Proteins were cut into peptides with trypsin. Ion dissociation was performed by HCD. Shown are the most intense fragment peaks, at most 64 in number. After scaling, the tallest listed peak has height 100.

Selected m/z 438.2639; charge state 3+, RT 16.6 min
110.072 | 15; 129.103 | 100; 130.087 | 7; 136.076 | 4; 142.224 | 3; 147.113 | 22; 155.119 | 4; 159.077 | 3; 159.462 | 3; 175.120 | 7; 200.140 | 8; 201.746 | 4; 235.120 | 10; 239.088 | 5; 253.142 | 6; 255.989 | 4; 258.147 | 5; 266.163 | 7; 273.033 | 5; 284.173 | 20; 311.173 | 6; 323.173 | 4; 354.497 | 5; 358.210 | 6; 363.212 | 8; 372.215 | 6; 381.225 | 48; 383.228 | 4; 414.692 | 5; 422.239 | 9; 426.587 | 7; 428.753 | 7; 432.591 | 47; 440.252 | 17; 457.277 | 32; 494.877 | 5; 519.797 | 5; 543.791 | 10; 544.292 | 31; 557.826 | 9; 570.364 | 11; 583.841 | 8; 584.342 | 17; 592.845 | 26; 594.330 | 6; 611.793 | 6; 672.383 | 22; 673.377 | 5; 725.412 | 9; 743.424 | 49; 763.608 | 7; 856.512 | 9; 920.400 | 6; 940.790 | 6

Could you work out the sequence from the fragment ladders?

Precursor at m/z 438.2639 and 3+, hence neutral mass 1311.770 Da.

Here is the y series, read from the C-terminus and starting from water plus a proton (19.018):
y1 147.113: +128.095 = K
y2 284.173: +137.060 = H
y3 381.225: +97.052 = P
y4 544.292: +163.067 = Y
y5 672.383: +128.091 = K
y6 743.424: +71.041 = A
y7 856.512: +113.088 = L/I
Last y ion to MH+: 456.27 = residues not identified by this step

b ions, from the N-terminus, starting at a proton (1.007):
b2 200.140: +199.133 = tentatively A + K, order unknown
b4 358.210: +158.070 = tentatively A + S, or G + T, order unknown
b5 457.277: +99.067 = V
b6 570.364: +113.087 = L/I

Partial sequence: [199.133][158.070]VLAKYPHK. I and L are not distinguished.

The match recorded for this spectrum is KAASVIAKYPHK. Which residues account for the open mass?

- KA: calculated 199.132, observed 199.133
- AS: calculated 158.069, observed 158.070
Its calculated mass is 1311.766 Da, and the precursor gives 1311.770.

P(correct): 99%
Interpreted peaks: 110.072 [immonium H] | 129.103 [y1-H2O] | 130.087 [y1-NH3] | 136.076 [immonium Y] | 147.113 [y1] | 159.077 [int. AS] | 200.140 [b2] | 235.120 [int. PH] | 258.147 [int. ASV] | 266.163 [y2-H2O] | 284.173 [y2] | 358.210 [b4] | 372.215 [y6²⁺] | 381.225 [y3] | 428.753 [y7²⁺] | 432.591 [precursor-NH3³⁺] | 440.252 [b5-NH3] | 457.277 [b5] | 544.292 [y4] | 570.364 [b6] | 583.841 [b11²⁺] | 592.845 [y11²⁺] | 672.383 [y5] | 743.424 [y6] | 856.512 [y7]